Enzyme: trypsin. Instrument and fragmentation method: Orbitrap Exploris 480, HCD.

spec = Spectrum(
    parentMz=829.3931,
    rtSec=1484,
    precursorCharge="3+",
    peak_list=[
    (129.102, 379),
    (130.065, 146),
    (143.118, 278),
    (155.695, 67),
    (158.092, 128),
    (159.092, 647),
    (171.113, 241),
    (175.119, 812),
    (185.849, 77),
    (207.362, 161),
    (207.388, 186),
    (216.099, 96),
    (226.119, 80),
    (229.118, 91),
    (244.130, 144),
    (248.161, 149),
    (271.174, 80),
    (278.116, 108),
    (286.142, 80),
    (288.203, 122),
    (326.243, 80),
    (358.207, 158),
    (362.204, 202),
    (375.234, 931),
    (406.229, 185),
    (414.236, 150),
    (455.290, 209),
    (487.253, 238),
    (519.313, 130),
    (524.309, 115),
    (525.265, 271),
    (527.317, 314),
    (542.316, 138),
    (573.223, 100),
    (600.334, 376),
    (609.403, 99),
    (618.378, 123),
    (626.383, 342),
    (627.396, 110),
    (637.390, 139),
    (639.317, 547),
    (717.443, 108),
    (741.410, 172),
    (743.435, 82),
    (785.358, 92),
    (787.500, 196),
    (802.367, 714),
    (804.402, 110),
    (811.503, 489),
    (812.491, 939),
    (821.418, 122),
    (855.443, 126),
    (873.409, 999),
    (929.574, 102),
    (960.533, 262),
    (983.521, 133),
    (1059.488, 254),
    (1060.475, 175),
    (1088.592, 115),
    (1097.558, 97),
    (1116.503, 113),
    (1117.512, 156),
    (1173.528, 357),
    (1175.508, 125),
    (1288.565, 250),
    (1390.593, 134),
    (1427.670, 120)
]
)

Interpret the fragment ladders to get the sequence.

The precursor appears at m/z 829.3931 with charge 3+; its neutral mass is 2485.157 Da.

Beginning at water plus a proton (19.018), read the y ions from the C-terminus:
y2 248.161: +229.143 = perhaps K + T (order unknown)
y3 362.204: +114.043 = N
y4 525.265: +163.061 = Y
y5 639.317: +114.052 = N
y6 802.367: +163.050 = Y
y7 873.409: +71.042 = A
y8 1059.488: +186.079 = W
y9 1116.503: +57.015 = G
y10 1173.528: +57.025 = G
y11 1288.565: +115.037 = D
Delta mass, final y ion to intact peptide (MH+): 1197.60 = a stretch of undetermined residues

From the N-terminus, the b series, with one proton (1.007) as its origin:
b2 171.113: +170.106 = perhaps A + V, or G + L/I (order unknown)
b3 286.142: +115.029 = D
b4 414.236: +128.094 = K
b5 527.317: +113.081 = L/I
b6 626.383: +99.066 = V
b7 741.410: +115.027 = D
b8 855.443: +114.033 = N
b9 983.521: +128.078 = Q
b10 1097.558: +114.037 = N
b(n) 1427.670: +330.112 = a stretch of undetermined residues

Given the precursor mass, the b ion at 1097.558 and the y ion at 1288.565 break bonds that are 101.05 apart: T

Sequence with mass gaps: [170.106 Da]DKLVDNQNTDGGWAYNYN[229.143 Da]. Each L may be isoleucine.

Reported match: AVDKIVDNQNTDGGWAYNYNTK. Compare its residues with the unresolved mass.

Gap 170.106 -> AV (170.106)
Gap 229.143 -> TK (229.143)
Its calculated mass is 2485.151 Da, and the precursor gives 2485.157.

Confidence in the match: 99%
Ion assignments: y(1)-H2O+ 129.102, a(2)+ 143.118, immonium W 159.092, b(2)+ 171.113, int NT 216.099, int DK 244.130, y(2)+ 248.161, b(3)+ 286.142, y(3)+ 362.204, b(4)+ 414.236, y(4)+ 525.265, b(5)+ 527.317, b(6)+ 626.383, y(5)+ 639.317, b(7)+ 741.410, y(6)-NH3+ 785.358, y(6)+ 802.367, b(8)+ 855.443, y(7)+ 873.409, b(9)+ 983.521, y(8)+ 1059.488, b(10)+ 1097.558, y(9)+ 1116.503, y(9)+ isotope 1117.512, y(10)+ 1173.528, y(11)+ 1288.565, b(14)+ 1427.670